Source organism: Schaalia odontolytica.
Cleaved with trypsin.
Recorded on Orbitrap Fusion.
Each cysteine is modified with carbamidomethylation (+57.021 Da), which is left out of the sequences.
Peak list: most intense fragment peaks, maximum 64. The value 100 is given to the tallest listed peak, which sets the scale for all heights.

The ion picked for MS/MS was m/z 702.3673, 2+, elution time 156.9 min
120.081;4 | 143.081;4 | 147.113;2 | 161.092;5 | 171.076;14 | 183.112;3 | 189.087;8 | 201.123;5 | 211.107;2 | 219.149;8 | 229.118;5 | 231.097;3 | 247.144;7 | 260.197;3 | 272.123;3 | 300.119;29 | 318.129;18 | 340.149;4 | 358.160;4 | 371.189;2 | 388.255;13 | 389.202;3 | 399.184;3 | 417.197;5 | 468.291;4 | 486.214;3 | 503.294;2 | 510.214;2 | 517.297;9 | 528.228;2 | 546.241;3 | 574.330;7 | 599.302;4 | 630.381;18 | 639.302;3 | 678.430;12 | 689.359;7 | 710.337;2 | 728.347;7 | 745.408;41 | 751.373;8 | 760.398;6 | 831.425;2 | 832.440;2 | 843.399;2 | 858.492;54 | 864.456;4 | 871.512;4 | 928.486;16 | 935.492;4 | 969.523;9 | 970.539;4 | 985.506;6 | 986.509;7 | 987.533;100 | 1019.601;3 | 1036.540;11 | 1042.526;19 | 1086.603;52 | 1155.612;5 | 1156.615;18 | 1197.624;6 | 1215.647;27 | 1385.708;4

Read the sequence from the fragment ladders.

With m/z 702.3673 and charge 2+, the precursor has a neutral mass of 1402.720 Da.

y series, read from the C-terminus, beginning at water plus a proton (19.018):
y1 147.113: +128.095 = K
y2 260.197: +113.084 = L/I
y(n) 388.255: +128.058 = a gap that fits Q, or A + G (order open)
y(n) 517.297: +129.042 = E
y(n) 630.381: +113.084 = L/I
y(n) 745.408: +115.027 = D
y(n) 858.492: +113.084 = L/I
y(n) 987.533: +129.041 = E
y(n) 1086.603: +99.070 = V
y(n) 1215.647: +129.044 = E
Remaining mass between the last y ion and MH+: 188.08 = a gap that fits G + M, or S + T (order open)

Series: b; read from: N-terminus; start: a proton (1.007):
b2 189.087: +188.080 = a gap that fits G + M, or S + T (order open)
b3 318.129: +129.042 = E
b4 417.197: +99.068 = V
b5 546.241: +129.044 = E

Putting the steps together: (188.080 Da)EVELDLE(128.058 Da)LK. This is not a full sequence. I and L are not distinguished.

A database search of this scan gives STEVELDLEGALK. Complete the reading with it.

The gap of 188.080 is ST, calculated 188.080.
The gap of 128.058 is GA, calculated 128.059.
Total: 1402.719 Da calculated, 1402.720 Da from the precursor.

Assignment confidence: firm, 99%
Peak assignments: 147.113 -> y1+, 161.092 -> a2+, 171.076 -> b2-H2O+, 189.087 -> b2+, 201.123 -> internal-EV-CO, 211.107 -> internal-EV-H2O, 229.118 -> internal-EV, 231.097 -> internal-TE, 260.197 -> y2+, 300.119 -> b3-H2O+, 318.129 -> b3+, 340.149 -> internal-EVE-H2O, 358.160 -> internal-EVE, 371.189 -> internal-LEGA, 388.255 -> y4+, 389.202 -> a4+, 399.184 -> b4-H2O+, 417.197 -> b4+, 517.297 -> y5+, 528.228 -> b5-H2O+, 546.241 -> b5+, 630.381 -> y6+, 745.408 -> y7+, 858.492 -> y8+, 969.523 -> y9-H2O+, 987.533 -> y9+, 1086.603 -> y10+, 1215.647 -> y11+